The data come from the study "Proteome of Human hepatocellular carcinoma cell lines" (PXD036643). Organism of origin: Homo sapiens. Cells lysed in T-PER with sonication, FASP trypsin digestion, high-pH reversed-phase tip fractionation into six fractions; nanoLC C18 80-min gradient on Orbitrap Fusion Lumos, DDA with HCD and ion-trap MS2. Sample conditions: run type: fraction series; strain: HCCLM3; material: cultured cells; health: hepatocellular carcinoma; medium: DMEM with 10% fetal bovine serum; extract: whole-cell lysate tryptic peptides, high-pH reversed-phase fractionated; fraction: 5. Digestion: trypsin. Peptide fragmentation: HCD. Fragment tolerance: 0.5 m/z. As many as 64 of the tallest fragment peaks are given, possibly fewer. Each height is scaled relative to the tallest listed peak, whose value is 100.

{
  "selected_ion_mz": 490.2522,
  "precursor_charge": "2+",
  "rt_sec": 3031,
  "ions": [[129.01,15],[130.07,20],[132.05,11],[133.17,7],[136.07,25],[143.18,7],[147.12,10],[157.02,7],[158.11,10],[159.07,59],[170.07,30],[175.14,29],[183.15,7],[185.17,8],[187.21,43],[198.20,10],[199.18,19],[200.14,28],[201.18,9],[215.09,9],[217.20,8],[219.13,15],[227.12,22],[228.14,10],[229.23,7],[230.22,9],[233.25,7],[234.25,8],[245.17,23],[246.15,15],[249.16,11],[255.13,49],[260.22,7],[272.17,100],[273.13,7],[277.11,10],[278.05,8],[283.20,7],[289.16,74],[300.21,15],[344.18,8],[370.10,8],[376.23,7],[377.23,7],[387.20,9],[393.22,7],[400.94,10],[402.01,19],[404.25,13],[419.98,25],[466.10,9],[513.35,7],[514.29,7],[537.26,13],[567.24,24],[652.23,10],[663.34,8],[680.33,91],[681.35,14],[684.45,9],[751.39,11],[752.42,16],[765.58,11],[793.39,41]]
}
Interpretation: WILYDNR
ID confidence: confident
Error: -2.5 ppm
Share of listed intensity explained: 40%
Fragment matches:
272.17,a2
680.33,y5
289.16,y2
793.39,y6
175.14,y1
136.07,Y immonium
567.24,y4
300.21,b2
681.35,y5 isotope
404.25,y3
158.11,y1-NH3
387.20,y3-NH3
663.34,y5-NH3 or a5
157.02,y1-H2O